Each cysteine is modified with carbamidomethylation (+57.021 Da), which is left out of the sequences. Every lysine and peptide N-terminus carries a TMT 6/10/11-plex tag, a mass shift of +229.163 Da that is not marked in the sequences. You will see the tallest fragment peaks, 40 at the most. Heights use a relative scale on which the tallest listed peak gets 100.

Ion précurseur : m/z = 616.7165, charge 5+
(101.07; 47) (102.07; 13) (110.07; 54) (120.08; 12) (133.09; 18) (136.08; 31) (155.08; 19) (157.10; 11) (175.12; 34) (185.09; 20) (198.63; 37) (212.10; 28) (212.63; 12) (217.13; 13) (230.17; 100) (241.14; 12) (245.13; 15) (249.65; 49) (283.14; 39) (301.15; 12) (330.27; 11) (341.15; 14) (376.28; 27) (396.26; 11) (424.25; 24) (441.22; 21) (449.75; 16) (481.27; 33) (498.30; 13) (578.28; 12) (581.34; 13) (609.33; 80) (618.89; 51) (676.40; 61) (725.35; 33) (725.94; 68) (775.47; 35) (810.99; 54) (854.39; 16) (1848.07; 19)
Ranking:
1) GHGQPGADAEKPFYVNVEFHHER (probable, 90%)
PTMs: only the fixed ones
Calculated mass: 3078.5466 Da
Precursor mass error: -0.2 ppm
Matched intensity: 50%
Bonds covered: 8 of 22
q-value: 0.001
Source protein: Breakpoint cluster region protein (BCR, P11274)
Location: 164-186
Organism: Homo sapiens
Peak assignments: 175.12 is y1 | 441.22 is y3 | 578.28 is y4 | 725.35 is y5 | 854.39 is y6 | 424.25 is b2 | 212.63 is b2++ | 481.27 is b3 | 241.14 is b3++ | 609.33 is b4 | 396.26 is a2 | 581.34 is a4 | 283.14 is internal GQP | 341.15 is internal PGAD | 101.07 is Q immonium | 110.07 is H immonium | 120.08 is F immonium | 136.08 is Y immonium | 230.17 is tag ion

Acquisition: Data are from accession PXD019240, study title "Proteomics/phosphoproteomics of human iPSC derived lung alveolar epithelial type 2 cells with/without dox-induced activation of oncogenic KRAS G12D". The biological source of the sample is Homo sapiens. Experimental condition: strain: iPSC line with NKX2-1 GFP and SFTPC tdTomato reporters; material: iPSC-derived alveolar epithelial type 2 cells; genotype: doxycycline-inducible KRAS G12D in AAVS1; extract: whole proteome; tmt mix: doxycycline vs vehicle. Proteins were proteolysed with trypsin. MS instrument: Q Exactive HF-X. Fragments with a clear isotope pattern were recalculated as singly charged ions.